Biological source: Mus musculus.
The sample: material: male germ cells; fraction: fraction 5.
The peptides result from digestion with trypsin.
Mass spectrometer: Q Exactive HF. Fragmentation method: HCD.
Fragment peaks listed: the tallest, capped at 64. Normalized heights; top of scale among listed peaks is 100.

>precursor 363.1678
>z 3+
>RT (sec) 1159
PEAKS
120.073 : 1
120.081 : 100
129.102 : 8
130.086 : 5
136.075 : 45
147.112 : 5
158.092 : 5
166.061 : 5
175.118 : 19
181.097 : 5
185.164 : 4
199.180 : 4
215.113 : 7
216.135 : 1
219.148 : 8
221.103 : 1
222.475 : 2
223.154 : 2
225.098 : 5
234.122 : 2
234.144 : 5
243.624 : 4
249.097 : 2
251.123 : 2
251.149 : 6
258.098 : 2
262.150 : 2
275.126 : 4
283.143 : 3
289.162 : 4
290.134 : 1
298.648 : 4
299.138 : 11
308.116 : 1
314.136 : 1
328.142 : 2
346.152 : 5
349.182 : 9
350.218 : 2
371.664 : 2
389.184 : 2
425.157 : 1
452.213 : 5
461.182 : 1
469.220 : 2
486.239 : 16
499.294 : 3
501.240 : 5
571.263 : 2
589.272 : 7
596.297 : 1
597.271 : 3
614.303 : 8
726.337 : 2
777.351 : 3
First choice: FYYQHSSR (prob. 0.99)
Mods: none
Error: -6.2 ppm
Share of listed intensity explained: 64%
Backbone bonds with an ion: 6 of 7
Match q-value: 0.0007
Measured neutral mass: 1086.482 Da
Stretches of unproven order: F1-Y2
Fragment ions:
120.081 → imm. F
136.075 → imm. Y
158.092 → y(1)-NH3
175.118 → y(1)
225.098 → int. HS
243.624 → y(4)++
262.150 → y(2)
283.143 → a(2)
298.648 → y(5)-H2O++
299.138 → y(5)-NH3++
349.182 → y(3)
389.184 → y(6)++
486.239 → y(4)
597.271 → y(5)-NH3
614.303 → y(5)